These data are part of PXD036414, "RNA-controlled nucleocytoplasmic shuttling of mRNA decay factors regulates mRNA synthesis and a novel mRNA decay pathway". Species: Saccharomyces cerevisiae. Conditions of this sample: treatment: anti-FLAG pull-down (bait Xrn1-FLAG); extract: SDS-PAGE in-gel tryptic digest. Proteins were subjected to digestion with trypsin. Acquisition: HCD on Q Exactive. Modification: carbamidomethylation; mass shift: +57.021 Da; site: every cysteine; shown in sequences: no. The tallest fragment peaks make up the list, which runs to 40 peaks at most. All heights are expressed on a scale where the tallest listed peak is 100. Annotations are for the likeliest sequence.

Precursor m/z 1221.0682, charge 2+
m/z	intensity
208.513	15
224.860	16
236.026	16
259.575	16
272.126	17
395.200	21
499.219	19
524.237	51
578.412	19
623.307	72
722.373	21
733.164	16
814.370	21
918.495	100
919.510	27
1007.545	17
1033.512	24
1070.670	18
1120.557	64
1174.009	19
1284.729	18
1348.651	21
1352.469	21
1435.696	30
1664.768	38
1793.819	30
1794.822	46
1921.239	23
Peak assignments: 272.126 b3-H2O; 395.200 y3; 524.237 y4; 623.307 y5; 722.373 y6; 918.495 y8; 1033.512 y9; 1120.557 y10; 1348.651 y12; 1435.696 y13; 1664.768 y15; 1793.819 y16; 1794.822 y16 isotope
Best match: STTSASLENDSEVSDPVVVETM(+15.99)K - 99%
Calculated monoisotopic mass: 2440.1163 Da
Share of listed intensity explained: 66%
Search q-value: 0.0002
Protein's organism: Saccharomyces cerevisiae
Measured neutral mass: 2440.122 Da
Residues the ladder does not order: S1-L7, N9-D10, E12-V13, P16-V17, T21-K23